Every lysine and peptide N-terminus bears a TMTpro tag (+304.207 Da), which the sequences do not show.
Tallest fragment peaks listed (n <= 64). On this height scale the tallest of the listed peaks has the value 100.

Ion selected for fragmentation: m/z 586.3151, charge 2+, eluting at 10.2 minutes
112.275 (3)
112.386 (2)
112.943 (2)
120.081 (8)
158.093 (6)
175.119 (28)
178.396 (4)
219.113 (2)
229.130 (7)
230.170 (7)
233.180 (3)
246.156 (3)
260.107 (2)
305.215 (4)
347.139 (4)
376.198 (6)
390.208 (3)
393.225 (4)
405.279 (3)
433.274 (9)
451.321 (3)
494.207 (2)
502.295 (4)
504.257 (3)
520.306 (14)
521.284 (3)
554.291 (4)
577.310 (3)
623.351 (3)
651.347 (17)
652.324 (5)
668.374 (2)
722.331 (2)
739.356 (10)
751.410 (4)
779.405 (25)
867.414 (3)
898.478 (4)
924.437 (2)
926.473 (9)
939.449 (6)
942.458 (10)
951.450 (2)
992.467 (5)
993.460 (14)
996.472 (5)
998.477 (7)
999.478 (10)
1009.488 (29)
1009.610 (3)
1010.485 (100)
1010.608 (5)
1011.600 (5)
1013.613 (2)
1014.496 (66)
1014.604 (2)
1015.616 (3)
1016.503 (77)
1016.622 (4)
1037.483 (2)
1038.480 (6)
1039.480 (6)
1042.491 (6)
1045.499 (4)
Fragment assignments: 175.119: y1 +R; 246.156: y2 +A; 393.225: y3 +F; 521.284: y4 +Q; 652.324: y5 +M; 739.356: y6 +S; 433.274: b1 +Q; 520.306: b2 +S; 651.347: b3 +M; 779.405: b4 +Q; 926.473: b5 +F; 158.093: y1-NH3; 229.130: y2-NH3; 376.198: y3-NH3; 504.257: y4-NH3; 722.331: y6-NH3; 502.295: b2-H2O; 405.279: a1; 623.351: a3; 751.410: a4; 898.478: a5; 577.310: precursor-H2O 2+; 347.139: int(SMQ); 494.207: int(SMQF); 120.081: imm. F; 305.215: whole tag
Hits:
1. QSMQFAR - 99%
Modified residues: only the fixed ones
Elemental formula: C44[13C]7H83N13[15N]2O14S
Theoretical neutral mass: 1170.6140 Da
Intensity explained: 31%
Cleavages seen: 6 of 6
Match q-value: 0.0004
Order not fixed by the main ion series: none

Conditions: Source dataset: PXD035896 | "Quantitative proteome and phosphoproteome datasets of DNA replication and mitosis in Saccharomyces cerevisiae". The biological source of the sample is Saccharomyces cerevisiae. Conditions of this sample: strain: W303; material: cells; genotype: wild type; medium: YEPD (yeast extract, peptone, glucose); method: TMT isobaric labelling. Peptides were generated by digestion with trypsin. The technique used to fragment the peptides was HCD.